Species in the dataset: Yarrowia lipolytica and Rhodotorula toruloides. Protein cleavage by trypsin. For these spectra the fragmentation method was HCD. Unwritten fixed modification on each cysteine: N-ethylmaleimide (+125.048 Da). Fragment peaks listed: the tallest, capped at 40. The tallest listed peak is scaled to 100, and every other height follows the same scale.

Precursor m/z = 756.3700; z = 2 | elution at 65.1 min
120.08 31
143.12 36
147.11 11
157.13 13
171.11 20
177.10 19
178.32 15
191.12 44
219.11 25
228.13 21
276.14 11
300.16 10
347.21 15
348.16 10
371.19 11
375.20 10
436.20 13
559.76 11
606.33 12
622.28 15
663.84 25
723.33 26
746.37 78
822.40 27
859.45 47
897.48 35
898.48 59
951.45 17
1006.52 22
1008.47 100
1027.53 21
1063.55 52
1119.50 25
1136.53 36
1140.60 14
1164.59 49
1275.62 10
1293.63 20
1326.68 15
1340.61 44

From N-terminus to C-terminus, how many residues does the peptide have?
Residues: 14.

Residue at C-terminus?
Lysine (K)

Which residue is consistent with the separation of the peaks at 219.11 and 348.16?
A gap of 129.05 fits glutamate (E), residue mass 129.04.

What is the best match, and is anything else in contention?
AFETGFLGDEQGLK
Conf.: 0.99

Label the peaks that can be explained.
imm F: 120.08
y1: 147.11
a2: 191.12
b2: 219.11
b3: 348.16
int. GFLG: 375.20
y7: 746.37
y8: 859.45
y9: 1006.52
y10: 1063.55
y11: 1164.59
y12-H2O: 1275.62
y12: 1293.63